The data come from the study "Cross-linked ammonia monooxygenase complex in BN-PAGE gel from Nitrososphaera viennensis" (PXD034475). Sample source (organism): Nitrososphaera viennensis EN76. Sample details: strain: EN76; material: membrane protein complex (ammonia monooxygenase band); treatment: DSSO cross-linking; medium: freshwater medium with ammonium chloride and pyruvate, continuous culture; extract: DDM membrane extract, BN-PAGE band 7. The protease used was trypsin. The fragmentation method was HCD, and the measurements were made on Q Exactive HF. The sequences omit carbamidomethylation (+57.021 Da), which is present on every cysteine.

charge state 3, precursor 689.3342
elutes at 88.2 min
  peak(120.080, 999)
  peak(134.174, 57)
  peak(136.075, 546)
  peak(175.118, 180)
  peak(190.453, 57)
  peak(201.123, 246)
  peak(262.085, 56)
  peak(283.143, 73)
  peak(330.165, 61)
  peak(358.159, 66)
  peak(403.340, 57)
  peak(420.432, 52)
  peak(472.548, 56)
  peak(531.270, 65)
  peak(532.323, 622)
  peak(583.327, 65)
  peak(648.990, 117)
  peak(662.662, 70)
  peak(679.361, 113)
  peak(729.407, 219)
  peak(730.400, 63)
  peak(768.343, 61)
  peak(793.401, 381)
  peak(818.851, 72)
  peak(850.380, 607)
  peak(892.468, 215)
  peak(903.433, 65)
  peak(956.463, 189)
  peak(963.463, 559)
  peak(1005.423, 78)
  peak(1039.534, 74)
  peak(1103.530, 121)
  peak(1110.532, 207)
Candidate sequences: unknown